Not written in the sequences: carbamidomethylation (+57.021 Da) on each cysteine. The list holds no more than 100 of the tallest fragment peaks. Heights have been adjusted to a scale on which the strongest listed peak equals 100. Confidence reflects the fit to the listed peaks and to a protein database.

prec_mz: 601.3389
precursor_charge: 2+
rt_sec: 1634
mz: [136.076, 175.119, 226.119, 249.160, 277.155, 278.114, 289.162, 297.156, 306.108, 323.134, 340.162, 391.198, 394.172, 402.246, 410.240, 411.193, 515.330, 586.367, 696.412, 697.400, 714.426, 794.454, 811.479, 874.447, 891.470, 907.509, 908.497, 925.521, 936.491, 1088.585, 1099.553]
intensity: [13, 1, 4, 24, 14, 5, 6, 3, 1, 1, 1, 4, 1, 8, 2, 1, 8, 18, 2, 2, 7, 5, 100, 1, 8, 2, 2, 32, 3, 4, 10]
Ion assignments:
y1: 175.119
y3: 289.162
y4: 402.246
y5: 515.330
y6: 586.367
y7: 714.426
y8: 811.479
y9: 925.521
y10: 1088.585
b2: 277.155
b3: 391.198
y7-NH3: 697.400
y8-NH3: 794.454
y9-NH3: 908.497
a2: 249.160
internal PQ: 226.119
internal YN: 278.114
internal PQA: 297.156
internal NPQ: 340.162
internal PQAI: 410.240
Imm-Y: 136.076
Ranked matches: {"LYNPQAILGGR": 0.99}
Calculated monoisotopic mass: 1200.6615 Da | Precursor error: +1.4 ppm | Backbone bonds with an ion: 9 of 10 | From protein: Uncharacterized protein (ACA1_145900, L8GDY5) | Observed mass: 1200.663 Da

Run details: Derived from Acanthamoeba castellanii str. Neff. Proteomic identification of cyst wall proteins of Acanthamoeba castellanii from purified mature cyst walls. Biological replicates were digested in solution or in gel with trypsin or chymotrypsin and analysed by LC-MS/MS to identify lectin families. Recorded for this sample: strain: Neff; material: purified mature cyst walls. The protease here was trypsin.